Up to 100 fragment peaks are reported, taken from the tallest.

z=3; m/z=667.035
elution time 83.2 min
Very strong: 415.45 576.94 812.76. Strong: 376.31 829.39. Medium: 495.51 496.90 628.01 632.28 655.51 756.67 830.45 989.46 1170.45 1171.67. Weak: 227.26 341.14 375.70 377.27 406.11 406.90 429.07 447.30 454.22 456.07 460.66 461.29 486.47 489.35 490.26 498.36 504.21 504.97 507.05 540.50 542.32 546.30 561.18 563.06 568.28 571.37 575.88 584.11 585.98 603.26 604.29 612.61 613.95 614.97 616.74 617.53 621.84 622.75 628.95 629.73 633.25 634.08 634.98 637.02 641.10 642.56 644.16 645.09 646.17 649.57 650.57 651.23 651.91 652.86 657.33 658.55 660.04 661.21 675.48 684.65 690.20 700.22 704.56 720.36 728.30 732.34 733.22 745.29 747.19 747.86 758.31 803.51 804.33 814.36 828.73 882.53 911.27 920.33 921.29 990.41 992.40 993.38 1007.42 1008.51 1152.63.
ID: [TMT6plex]-QLATNYSYPENIK[TMT6plex] - near certain
Modified residues: a TMT 6/10/11-plex tag on the N-terminus and a TMT 6/10/11-plex tag on K13 | Elemental formula: C85[13C]8H145N19[15N]2O27 | Theoretical neutral mass: 1998.0828 Da | Share of listed intensity explained: 64% | Organism: Mus musculus | Precursor neutral mass: 1998.083 Da | Residues the ladder does not order: Q1-Y6
Identified fragments:
y1: 376.31
y1 iso1: 377.27
y5^2+: 415.45
b6^2+: 460.66
y2: 489.35
y2 iso1: 490.26
b7-H2O^2+: 495.51
y6^2+: 496.90
b7^2+: 504.21
b8-H2O^2+: 576.94
y3: 603.26
y3 iso1: 604.29
y4: 732.34
y4 iso1: 733.22
b12^2+: 812.76
y5: 829.39
y5 iso1: 830.45
b6: 920.33
b7-H2O: 989.46
b7: 1007.42
b7 iso1: 1008.51
b8: 1170.45

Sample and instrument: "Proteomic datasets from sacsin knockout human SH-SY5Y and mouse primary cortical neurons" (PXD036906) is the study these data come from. Sample source (organism): Mus musculus. The enzyme used for digestion was trypsin. The peptide ions were fragmented by CID. The fragment scans are low resolution (about ±0.5 m/z).